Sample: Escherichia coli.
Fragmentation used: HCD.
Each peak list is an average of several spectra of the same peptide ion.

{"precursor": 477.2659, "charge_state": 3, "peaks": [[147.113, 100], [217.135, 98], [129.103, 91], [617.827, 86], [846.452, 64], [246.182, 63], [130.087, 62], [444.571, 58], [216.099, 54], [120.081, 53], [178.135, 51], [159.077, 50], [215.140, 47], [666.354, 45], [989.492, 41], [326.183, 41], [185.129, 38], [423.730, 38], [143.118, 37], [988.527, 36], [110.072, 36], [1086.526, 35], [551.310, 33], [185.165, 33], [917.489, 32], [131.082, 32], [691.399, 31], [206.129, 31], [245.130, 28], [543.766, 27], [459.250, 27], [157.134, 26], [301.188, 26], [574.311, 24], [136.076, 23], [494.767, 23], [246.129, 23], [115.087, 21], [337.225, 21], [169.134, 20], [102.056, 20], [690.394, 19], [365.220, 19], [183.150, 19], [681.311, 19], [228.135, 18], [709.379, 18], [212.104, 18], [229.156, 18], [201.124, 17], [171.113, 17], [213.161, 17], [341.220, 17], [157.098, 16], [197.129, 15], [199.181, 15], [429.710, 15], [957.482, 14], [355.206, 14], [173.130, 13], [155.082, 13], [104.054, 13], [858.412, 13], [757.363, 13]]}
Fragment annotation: {"104.054": "imm(M)", "129.103": "y1-H2O", "130.087": "y1-NH3", "131.082": "a2", "147.113": "y1", "159.077": "b2", "216.099": "b3", "228.135": "GGI internal", "341.220": "GGIL internal", "423.730": "y7^2", "459.250": "y8^2", "494.767": "y9^2", "551.310": "y10^2", "846.452": "y7", "917.489": "y8", "988.527": "y9"}
Putative IDs: {"TGGILAAPVRDTMK": 0.99}
Modifications: none
Molecular formula: C61H108N18O19S
Source protein: 2-C-methyl-D-erythritol 4-phosphate cytidylyltransferase (ispD, Q46893)
Position in protein: 129-142
Stretches of unproven order: T1-G2, P8-M13